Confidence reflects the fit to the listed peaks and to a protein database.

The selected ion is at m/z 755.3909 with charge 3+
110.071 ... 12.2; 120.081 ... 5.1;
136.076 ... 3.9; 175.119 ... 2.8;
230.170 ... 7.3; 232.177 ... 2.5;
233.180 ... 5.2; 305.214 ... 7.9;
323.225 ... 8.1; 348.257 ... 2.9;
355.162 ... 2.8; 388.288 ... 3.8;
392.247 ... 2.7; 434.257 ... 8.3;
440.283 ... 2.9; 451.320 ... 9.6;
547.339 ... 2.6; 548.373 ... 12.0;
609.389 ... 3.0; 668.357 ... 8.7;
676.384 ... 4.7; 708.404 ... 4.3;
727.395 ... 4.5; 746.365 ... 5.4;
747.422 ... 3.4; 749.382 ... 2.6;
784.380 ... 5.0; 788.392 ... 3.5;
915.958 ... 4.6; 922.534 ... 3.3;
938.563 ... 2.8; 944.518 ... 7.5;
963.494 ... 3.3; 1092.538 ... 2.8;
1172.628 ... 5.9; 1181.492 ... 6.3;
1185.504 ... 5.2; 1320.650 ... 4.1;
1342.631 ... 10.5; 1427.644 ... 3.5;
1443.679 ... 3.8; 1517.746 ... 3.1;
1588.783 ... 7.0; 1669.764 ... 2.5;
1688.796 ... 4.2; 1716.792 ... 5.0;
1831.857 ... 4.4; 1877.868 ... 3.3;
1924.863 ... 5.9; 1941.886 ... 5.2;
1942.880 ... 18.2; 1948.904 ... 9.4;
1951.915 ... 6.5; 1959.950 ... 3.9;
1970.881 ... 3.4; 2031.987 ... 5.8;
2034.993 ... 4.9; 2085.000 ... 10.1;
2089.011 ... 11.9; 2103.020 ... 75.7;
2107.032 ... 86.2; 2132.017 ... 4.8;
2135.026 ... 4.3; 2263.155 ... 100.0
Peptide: [+304.2071]-ELEASEELDTIC[+57.0215]PK[+304.2071] with a sodium ion in place of a proton (+21.982 Da); the site is not settled
Confidence: probable, 90%
Could also be: none
From protein: Glutaredoxin-3 (Glrx3, Q9JLZ1) | Neutral mass: 2263.151 Da
Annotated peaks:
m/z 548.373: y2
m/z 1342.631: b9
m/z 451.320: y1
m/z 434.257: b1
m/z 305.214: tag ion
m/z 1588.783: y11
m/z 1172.628: y7
m/z 1716.792: b12
m/z 676.384: b3
m/z 915.958: y13²⁺
m/z 708.404: y3
m/z 1688.796: a12
m/z 1443.679: b10
m/z 747.422: b4
m/z 963.494: b6
m/z 922.534: y5
m/z 1517.746: y10
m/z 1092.538: b7
m/z 547.339: b2
m/z 749.382: p-H2O³⁺

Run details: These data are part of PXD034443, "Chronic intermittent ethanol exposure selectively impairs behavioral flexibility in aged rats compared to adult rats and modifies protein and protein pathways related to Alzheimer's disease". The sample originates from Rattus norvegicus. The sample: material: hippocampus; time: aged (70 weeks old at start); tmt mix: ethanol gavage and water gavage rats; fraction: 11. Enzyme: trypsin. The data come from Q Exactive HF.